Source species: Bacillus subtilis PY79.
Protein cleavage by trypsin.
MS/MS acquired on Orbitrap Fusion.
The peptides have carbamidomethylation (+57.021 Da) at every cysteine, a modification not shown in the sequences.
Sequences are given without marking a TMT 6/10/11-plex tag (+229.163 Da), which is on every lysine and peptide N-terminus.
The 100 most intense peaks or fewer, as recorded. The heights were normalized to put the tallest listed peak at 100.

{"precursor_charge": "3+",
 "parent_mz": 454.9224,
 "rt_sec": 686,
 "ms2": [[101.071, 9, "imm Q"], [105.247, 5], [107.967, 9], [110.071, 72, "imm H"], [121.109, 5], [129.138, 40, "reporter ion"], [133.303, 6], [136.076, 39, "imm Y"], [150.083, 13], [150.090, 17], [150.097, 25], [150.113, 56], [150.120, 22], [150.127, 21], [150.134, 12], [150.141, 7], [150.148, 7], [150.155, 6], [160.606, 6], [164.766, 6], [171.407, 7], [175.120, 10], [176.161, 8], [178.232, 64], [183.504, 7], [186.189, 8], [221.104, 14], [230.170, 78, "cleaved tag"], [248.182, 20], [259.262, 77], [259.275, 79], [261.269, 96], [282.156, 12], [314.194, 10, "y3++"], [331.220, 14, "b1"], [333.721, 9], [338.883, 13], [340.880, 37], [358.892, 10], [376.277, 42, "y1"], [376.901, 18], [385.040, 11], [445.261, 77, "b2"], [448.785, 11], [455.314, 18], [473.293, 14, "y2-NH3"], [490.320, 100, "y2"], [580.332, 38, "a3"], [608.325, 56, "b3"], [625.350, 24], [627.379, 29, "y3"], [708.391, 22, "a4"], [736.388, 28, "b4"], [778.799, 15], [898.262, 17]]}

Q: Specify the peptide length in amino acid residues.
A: 7 residues in total.

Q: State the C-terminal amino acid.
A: Lysine, symbol K.

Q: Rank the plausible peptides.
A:
#1 TNYQHNK - firm

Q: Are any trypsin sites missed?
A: There are none.

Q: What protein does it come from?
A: Sporulation protein YdcC (ydcC, P96619), residues 152 to 158.

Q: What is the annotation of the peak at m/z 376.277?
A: The peak at m/z 376.277 is y1: the last residue (K), charge 1+.